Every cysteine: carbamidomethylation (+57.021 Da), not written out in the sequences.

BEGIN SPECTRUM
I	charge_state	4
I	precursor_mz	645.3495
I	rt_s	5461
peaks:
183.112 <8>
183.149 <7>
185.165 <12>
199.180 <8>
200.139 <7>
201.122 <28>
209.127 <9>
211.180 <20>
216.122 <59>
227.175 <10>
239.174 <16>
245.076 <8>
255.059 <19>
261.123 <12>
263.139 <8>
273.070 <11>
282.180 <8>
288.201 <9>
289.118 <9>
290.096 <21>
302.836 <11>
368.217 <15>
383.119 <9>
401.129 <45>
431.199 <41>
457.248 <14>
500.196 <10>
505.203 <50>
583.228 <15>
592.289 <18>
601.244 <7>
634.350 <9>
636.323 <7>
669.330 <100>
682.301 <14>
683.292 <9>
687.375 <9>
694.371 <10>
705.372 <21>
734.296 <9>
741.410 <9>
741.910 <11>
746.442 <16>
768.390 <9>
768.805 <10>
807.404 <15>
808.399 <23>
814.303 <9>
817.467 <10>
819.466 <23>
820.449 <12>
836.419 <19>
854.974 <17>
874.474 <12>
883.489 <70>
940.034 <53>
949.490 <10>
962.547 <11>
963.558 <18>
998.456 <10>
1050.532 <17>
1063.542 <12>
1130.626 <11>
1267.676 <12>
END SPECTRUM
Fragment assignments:
y_7 746.442
y_8 817.467
y_11 1130.626
y_12 1267.676
y_12²⁺ 634.350
y_14²⁺ 741.410
y_16²⁺ 819.466
y_17²⁺ 854.974
y_18²⁺ 883.489
y_19²⁺ 940.034
b_2 273.070
b_3 401.129
b_4 500.196
b_5 601.244
b_10 998.456
y_18-H2O²⁺ 874.474
b_2-H2O 255.059
b_3-H2O 383.119
b_5-H2O 583.228
b_6-H2O 682.301
b_6-NH3 683.292
a_2 245.076
y_14²⁺ 13C 741.910
Possible identities:
#1 [Acetyl]-DDQVTVIGAGVTLHEALAAAESLKK, probability 50%

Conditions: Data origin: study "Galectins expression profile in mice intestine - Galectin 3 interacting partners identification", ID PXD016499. This one is from Mus musculus. Conditions of this sample: strain: C57BL/6; material: jejunum enterocytes. Proteins were subjected to digestion with trypsin. MS/MS fragmentation: HCD.